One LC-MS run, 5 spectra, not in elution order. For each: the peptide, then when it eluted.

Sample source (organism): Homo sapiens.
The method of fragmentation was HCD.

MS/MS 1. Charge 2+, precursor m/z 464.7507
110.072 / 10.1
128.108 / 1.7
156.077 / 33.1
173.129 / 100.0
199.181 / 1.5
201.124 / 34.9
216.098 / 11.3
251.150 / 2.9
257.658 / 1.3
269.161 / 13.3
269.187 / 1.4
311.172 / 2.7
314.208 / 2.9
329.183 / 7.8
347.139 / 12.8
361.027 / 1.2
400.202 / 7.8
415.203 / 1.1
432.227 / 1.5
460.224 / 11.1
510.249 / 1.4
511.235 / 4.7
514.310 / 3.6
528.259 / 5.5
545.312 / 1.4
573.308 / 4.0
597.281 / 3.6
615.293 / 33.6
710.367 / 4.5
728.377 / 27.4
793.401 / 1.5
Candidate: SLLSQMLH, secure, 99%
Explained peaks: 156.077 y1, 269.161 y2, 400.202 y3, 528.259 y4, 615.293 y5, 728.377 y6, 201.124 b2, 314.208 b3, 251.150 y2-H2O, 510.249 y4-H2O, 511.235 y4-NH3, 597.281 y5-H2O, 710.367 y6-H2O, 173.129 a2, 216.098 internal SQ, 311.172 internal LSQ-H2O, 329.183 internal LSQ, 347.139 internal SQM, 460.224 internal LSQM, 110.072 immonium H
Recorded at 50.3 min

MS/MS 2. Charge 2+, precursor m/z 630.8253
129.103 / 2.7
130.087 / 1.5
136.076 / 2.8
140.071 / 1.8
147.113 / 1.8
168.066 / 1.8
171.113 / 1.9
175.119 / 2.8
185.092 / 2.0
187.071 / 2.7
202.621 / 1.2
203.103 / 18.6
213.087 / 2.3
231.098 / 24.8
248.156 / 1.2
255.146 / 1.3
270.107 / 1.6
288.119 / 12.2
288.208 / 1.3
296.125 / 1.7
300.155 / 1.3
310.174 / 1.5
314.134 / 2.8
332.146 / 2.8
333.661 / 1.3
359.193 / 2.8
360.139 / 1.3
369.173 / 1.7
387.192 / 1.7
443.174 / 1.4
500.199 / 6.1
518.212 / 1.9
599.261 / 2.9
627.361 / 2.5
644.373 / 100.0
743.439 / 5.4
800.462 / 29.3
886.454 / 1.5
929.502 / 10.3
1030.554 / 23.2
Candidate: TETEGVPSTAIR, secure, 99%
Explained peaks: 175.119 y1, 644.373 y6, 743.439 y7, 800.462 y8, 929.502 y9, 1030.554 y10, 231.098 b2, 332.146 b3, 518.212 b5, 213.087 b2-H2O, 314.134 b3-H2O, 443.174 b4-H2O, 500.199 b5-H2O, 203.103 a2, 185.092 internal PS, 187.071 internal EG, 270.107 internal TEG-H2O, 288.119 internal TEG, 360.139 internal ETE
Recorded at 32.7 min

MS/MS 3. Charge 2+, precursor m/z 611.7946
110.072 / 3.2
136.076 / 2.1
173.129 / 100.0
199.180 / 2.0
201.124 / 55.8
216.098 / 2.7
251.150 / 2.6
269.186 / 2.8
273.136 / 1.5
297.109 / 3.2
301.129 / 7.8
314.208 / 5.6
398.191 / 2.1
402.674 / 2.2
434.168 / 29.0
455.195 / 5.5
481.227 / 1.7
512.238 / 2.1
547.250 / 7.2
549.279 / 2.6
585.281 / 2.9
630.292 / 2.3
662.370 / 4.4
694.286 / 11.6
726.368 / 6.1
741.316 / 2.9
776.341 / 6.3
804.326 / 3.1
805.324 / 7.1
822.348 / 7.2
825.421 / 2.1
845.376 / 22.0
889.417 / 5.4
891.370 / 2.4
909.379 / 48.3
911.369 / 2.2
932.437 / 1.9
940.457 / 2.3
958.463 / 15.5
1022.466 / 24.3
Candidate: SLLSQM[Oxidation]LHYD, secure, 99%
Explained peaks: 297.109 y2, 434.168 y3, 547.250 y4, 694.286 y5, 822.348 y6, 909.379 y7, 455.195 y7(2+), 1022.466 y8, 201.124 b2, 314.208 b3, 630.292 y5-CH4SO, 804.326 y6-H2O, 805.324 y6-NH3, 402.674 y6-H2O(2+), 845.376 y7-CH4SO, 891.370 y7-H2O, 958.463 y8-CH4SO, 173.129 a2, 216.098 internal SQ, 251.150 internal LH, 273.136 internal HY-CO, 301.129 internal HY, 110.072 immonium H, 136.076 immonium Y
Recorded at 42.1 min

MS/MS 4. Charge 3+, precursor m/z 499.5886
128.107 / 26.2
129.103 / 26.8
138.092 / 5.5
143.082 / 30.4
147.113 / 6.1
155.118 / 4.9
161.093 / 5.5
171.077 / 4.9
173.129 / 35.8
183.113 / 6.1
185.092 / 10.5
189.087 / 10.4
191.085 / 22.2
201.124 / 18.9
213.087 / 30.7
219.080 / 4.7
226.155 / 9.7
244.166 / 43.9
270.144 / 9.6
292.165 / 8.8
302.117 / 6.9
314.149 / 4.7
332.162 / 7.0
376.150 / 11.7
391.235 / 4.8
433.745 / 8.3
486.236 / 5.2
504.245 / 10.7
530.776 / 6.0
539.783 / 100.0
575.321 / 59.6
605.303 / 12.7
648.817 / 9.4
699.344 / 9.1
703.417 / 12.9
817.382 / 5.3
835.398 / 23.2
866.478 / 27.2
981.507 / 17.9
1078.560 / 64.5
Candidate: VTSMPDYKPSFPK, secure, 99%
Explained peaks: 147.113 y1, 244.166 y2, 391.235 y3, 575.321 y5, 703.417 y6, 866.478 y7, 433.745 y7(2+), 981.507 y8, 1078.560 y9, 539.783 y9(2+), 605.303 y10(2+), 648.817 y11(2+), 699.344 y12(2+), 201.124 b2, 129.103 y1-H2O, 226.155 y2-H2O, 530.776 y9-H2O(2+), 183.113 b2-H2O, 270.144 b3-H2O, 173.129 a2, 161.093 internal TS-CO, 171.077 internal TS-H2O, 185.092 internal PS, 189.087 internal TS, 191.085 internal SM-CO, 213.087 internal PD, 219.080 internal SM, 292.165 internal YK, 314.149 internal PSF-H2O, 332.162 internal PSF, 376.150 internal PDY, 504.245 internal PDYK
Recorded at 37.1 min

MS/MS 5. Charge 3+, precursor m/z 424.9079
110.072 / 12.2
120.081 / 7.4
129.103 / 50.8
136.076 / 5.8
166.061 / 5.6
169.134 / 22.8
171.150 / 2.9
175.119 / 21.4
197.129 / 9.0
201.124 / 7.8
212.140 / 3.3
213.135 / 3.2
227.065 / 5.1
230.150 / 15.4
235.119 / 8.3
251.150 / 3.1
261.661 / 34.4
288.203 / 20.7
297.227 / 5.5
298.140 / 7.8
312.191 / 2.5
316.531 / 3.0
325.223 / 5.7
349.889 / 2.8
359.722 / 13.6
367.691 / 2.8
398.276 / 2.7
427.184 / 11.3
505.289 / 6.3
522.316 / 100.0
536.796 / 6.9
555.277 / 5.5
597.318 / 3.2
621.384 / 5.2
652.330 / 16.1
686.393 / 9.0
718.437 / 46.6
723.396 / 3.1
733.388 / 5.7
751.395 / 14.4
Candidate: [Gln->pyro-Glu]-QDVTKPVPHLR, secure, 99%
Explained peaks: 175.119 y1, 288.203 y2, 213.135 y3(2+), 522.316 y4, 261.661 y4(2+), 621.384 y5, 718.437 y6, 359.722 y6(2+), 316.531 y8(3+), 227.065 b2, 427.184 b4, 555.277 b5, 652.330 b6, 751.395 b7, 505.289 y4-NH3, 733.388 b7-H2O, 367.691 b7-NH3(2+), 298.140 a3, 169.134 internal PV-CO, 197.129 internal PV, 201.124 internal VT, 212.140 internal TK-H2O, 230.150 internal TK, 235.119 internal PH, 251.150 internal HL, 325.223 internal KPV, 110.072 immonium H
Recorded at 28.5 min